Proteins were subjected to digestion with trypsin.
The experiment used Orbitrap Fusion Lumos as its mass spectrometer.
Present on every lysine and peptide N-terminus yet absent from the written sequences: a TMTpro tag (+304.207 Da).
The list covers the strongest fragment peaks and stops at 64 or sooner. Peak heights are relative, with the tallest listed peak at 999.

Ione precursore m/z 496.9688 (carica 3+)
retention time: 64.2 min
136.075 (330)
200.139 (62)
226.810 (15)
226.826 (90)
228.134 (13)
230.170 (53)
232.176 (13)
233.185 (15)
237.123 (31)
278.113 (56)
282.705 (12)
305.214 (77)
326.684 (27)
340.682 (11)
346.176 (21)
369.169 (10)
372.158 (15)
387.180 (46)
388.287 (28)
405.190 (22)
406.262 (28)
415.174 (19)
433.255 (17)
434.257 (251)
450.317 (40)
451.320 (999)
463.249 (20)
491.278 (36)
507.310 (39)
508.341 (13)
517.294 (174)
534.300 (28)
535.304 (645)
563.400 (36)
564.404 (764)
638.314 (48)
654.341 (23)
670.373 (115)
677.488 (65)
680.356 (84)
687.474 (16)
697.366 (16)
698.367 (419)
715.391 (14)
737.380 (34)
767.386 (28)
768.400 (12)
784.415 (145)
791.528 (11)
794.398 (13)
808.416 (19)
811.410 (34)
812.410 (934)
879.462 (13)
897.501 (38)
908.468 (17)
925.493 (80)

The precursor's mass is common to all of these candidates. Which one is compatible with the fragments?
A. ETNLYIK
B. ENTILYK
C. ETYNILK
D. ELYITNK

C fits best.

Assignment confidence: 0.99
Labelled peaks: 136.08 imm. Y, 200.14 internal NI-CO, 228.13 internal NI, 278.11 internal YN, 282.71 y(2)(2+), 305.21 intact tag, 406.26 a(1), 434.26 b(1), 451.32 y(1), 507.31 a(2), 517.29 b(2)-H2O, 535.30 b(2), 564.40 y(2), 670.37 a(3), 677.49 y(3), 680.36 b(3)-H2O, 698.37 b(3), 784.42 a(4), 791.53 y(4), 794.40 b(4)-H2O, 812.41 b(4), 897.50 a(5), 908.47 b(5)-NH3, 925.49 b(5)